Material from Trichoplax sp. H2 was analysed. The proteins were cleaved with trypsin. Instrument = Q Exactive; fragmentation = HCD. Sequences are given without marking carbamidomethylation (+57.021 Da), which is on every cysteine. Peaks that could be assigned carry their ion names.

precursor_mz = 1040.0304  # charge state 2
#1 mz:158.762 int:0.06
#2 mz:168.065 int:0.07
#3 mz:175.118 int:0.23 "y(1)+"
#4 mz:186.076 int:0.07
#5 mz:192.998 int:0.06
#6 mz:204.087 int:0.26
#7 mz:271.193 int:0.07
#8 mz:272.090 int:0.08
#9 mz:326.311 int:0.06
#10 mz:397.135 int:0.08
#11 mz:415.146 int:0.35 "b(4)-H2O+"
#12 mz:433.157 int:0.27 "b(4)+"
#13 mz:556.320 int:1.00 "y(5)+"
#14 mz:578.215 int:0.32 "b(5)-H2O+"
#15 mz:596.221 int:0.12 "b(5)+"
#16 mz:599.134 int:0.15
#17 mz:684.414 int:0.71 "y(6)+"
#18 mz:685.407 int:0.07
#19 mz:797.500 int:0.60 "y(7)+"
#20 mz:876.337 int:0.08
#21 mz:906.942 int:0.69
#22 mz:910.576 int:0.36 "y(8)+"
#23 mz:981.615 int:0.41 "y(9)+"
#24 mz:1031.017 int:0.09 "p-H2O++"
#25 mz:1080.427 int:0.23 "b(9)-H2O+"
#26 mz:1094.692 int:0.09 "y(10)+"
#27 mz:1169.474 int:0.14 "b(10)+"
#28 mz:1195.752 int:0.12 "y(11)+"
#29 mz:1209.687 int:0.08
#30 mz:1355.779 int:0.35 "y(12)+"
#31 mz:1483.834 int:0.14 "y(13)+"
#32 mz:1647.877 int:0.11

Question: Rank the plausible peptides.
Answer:
* [Acetyl]-TSDSYQCTLAIIKPNAVR [99%]

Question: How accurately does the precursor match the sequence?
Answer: That is an error of -0.2 ppm, since the calculated m/z is 1040.0306.

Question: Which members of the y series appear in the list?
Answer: y1, y5, y6, y7, y8, y9, y10, y11, y12 and y13.